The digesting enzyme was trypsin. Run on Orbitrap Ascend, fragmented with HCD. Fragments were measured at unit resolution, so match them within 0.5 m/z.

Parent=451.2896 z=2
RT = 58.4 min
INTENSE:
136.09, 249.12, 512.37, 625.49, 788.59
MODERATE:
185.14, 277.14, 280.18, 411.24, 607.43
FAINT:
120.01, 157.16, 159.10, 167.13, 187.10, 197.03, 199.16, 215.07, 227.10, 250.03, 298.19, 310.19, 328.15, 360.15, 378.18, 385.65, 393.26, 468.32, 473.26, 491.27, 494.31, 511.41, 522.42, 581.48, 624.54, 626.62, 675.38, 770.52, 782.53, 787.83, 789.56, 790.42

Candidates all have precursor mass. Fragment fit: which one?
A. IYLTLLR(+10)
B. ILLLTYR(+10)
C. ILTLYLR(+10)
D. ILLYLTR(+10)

(A)
Ion matches (b and y): 8 for A, 4 for B, 6 for C and 4 for D.

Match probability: 98%
Annotated peaks: y1 185.14; y2 298.19; y3 411.24; y4 512.37; y5 625.49; y6 788.59; b2 277.14; y1-H2O 167.13; y2-H2O 280.18; y3-H2O 393.26; y4-H2O 494.31; y5-H2O 607.43; y6-H2O 770.52; a2 249.12; imm Y 136.09; y5 isotope 626.62; y6 isotope 789.56